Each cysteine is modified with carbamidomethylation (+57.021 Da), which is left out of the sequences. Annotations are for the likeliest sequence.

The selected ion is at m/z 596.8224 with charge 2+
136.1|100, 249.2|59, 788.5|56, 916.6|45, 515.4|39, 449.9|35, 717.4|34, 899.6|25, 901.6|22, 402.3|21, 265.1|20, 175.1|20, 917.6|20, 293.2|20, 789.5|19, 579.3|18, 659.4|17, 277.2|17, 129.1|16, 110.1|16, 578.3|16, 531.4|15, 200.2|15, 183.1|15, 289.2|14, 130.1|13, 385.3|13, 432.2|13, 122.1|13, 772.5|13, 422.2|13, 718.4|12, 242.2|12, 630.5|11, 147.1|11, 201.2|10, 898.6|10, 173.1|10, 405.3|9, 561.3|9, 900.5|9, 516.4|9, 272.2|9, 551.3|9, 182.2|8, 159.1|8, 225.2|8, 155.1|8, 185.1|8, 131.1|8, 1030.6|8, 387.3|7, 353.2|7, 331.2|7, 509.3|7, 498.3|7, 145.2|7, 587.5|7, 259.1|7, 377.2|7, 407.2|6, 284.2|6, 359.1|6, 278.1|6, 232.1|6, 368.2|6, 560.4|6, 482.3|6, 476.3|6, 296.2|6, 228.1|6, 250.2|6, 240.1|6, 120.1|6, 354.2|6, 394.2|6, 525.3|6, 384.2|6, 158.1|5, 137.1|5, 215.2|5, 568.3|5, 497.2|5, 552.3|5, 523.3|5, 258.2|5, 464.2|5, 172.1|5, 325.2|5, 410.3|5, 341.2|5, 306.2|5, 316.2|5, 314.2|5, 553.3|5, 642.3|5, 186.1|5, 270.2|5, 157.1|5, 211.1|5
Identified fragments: 249.2 (a2); 788.5 (y7); 916.6 (y8); 515.4 (y4); 449.9 (y8-H2O++); 717.4 (y6); 402.3 (y3); 175.1 (y1); 917.6 (y8 isotope); 789.5 (y7 isotope); 277.2 (b2); 289.2 (y2); 385.3 (y3-NH3); 718.4 (y6 isotope); 630.5 (y5); 898.6 (y8-H2O); 405.3 (b3); 516.4 (y4 isotope); 272.2 (y2-NH3); 387.3 (b3-H2O); 259.1 (b2-H2O); 377.2 (a3); 476.3 (b4); 384.2 (y3-H2O)
Possible identities:
  YLQASDIINR - 99%
PTMs: none; Molecular formula: C52H85N15O17; Intensity explained: 39%; Protein: Mitochondrial import inner membrane translocase subunit (Tb07.22O10.130, Q57XQ4); Position in protein: 51-60; Species: Trypanosoma brucei; Stretches of unproven order: Y1-L2

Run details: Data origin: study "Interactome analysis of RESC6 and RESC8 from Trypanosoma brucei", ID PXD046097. The sample was taken from Trypanosoma brucei. The sample: strain: procyclic form 29-13; material: mitochondrial extract; extract: streptavidin pulldown of biotinylated proteins; genotype: parental (no TurboID). Proteins were proteolysed with trypsin. The fragmentation method was HCD, and the measurements were made on Orbitrap Fusion Lumos. MS2 resolution: low (0.5 m/z tolerance).